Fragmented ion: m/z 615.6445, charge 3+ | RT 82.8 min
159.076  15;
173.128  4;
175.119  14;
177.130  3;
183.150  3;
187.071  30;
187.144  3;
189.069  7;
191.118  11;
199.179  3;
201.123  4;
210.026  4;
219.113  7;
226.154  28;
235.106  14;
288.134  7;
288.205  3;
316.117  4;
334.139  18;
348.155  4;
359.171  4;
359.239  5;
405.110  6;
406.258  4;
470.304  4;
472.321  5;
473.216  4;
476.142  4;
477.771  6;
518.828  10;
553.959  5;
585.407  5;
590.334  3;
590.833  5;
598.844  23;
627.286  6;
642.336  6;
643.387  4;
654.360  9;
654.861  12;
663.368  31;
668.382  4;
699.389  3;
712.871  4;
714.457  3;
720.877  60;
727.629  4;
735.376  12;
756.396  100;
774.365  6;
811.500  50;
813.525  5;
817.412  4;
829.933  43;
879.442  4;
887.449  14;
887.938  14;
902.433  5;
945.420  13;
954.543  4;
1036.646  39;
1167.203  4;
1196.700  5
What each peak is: 175.119 y(1) +R; 288.205 y(2) +I; 359.239 y(3) +A; 472.321 y(4) +L; 585.407 y(5) +L; 714.457 y(6) +E; 811.500 y(7) +P; 406.258 y(7)^2; 470.304 y(8)^2 +K; 1036.646 y(9) +P; 518.828 y(9)^2; 1196.700 y(10) +C(cam); 598.844 y(10)^2; 663.368 y(11)^2 +E; 720.877 y(12)^2 +D; 756.396 y(13)^2 +A; 829.933 y(14)^2 +F; 887.449 y(15)^2 +D; 187.071 b(2) +AD; 334.139 b(3) +F; 590.334 y(10)-NH3^2; 654.360 y(11)-H2O^2; 654.861 y(11)-NH3^2; 159.076 a(2); 191.118 int(FA-CO); 219.113 int(FA); 226.154 int(PK); 405.110 int(DEC(cam)); 476.142 int(ADEC(cam))
Possible identities:
* ADFADEC(cam)PKPELLAIR (almost certain)
Chemical formula: C81H129N21O26S
Error: -1.2 ppm
Explained intensity: 75%
Measured neutral mass: 1843.912 Da

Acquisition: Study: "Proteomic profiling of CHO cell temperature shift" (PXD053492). Material from Cricetulus griseus was analysed. Sample conditions: strain: CHO-K1 (monoclonal antibody producing); material: cells; medium: SFM-II; treatment: 37 °C (no shift). The protease used was trypsin. MS instrument: Orbitrap Eclipse | fragmentation: HCD.